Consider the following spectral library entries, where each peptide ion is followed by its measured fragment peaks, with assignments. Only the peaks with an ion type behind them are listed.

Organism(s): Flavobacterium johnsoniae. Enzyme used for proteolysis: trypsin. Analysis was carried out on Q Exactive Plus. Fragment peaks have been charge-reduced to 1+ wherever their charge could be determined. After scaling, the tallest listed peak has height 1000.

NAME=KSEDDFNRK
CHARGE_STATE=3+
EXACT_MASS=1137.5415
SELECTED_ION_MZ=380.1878
mz | rel_int | annotation
794.3734 | 82 | y6
564.3236 | 246 | y4
505.7334 | 204 | y8(2+)
453.2089 | 73 | y7-H2O(2+)
417.2544 | 130 | y3
374.5123 | 204 | parent-NH3(3+)
120.0808 | 292 | F immonium
84.0813 | 1000 | K-NH3 immonium
$$$$
Match probability: 99%

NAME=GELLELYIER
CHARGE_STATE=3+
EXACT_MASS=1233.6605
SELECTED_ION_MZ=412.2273
mz | rel_int | annotation
693.3954 | 80 | y5
580.3060 | 379 | y4
417.2444 | 656 | y3
304.1615 | 308 | y2
300.1548 | 265 | b3
243.1341 | 154 | EL internal
227.1750 | 96 | LL internal
199.1794 | 116 | LL-CO internal
187.0711 | 191 | b2
175.1189 | 255 | y1
159.0764 | 192 | a2
136.0756 | 1000 | Y immonium
102.0555 | 94 | E immonium
86.0969 | 917 | L/I immonium
$$$$
Match probability: 99%

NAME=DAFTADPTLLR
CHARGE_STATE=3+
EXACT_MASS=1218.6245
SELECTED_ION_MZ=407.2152
mz | rel_int | annotation
696.4031 | 62 | y6-H2O
599.3862 | 446 | y5
581.3767 | 452 | y5-H2O
502.3348 | 317 | y4
435.1871 | 67 | b4
417.1736 | 84 | b4-H2O
401.2877 | 344 | y3
300.1975 | 114 | y5(2+)
288.2038 | 94 | y2
249.1235 | 111 | FT internal
231.1127 | 115 | FT-H2O internal
221.1281 | 148 | FT-CO internal
187.0705 | 286 | b2
175.1185 | 150 | y1
173.0916 | 73 | TA internal
159.0764 | 693 | a2
145.0971 | 182 | TA-CO internal
120.0808 | 1000 | F immonium
88.0398 | 153 | a1
86.0969 | 221 | L/I immonium
$$$$
Match probability: 99%

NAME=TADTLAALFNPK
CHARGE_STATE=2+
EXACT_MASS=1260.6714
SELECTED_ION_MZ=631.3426
mz | rel_int | annotation
1089.5883 | 306 | y10
974.5593 | 149 | y9
873.5142 | 426 | y8
760.4341 | 1000 | y7
689.3925 | 460 | y6
618.3607 | 178 | y5
505.2764 | 162 | y4
484.2408 | 135 | b5-H2O
403.2341 | 69 | AALF internal
389.1644 | 238 | b4
371.1543 | 154 | b4-H2O
358.2062 | 445 | y3
341.1812 | 134 | y3-NH3
288.1190 | 447 | b3
256.1648 | 163 | LAA internal
244.1644 | 417 | y2
217.0815 | 224 | DT internal
215.1388 | 117 | TL internal
187.1430 | 100 | TL-CO internal
173.0918 | 711 | b2
147.1121 | 129 | y1
145.0972 | 880 | a2
130.0865 | 72 | y1-NH3
129.1020 | 190 | y1-H2O
120.0807 | 257 | F immonium
88.0393 | 62 | D immonium
87.0558 | 77 | N immonium
$$$$
Match probability: 99%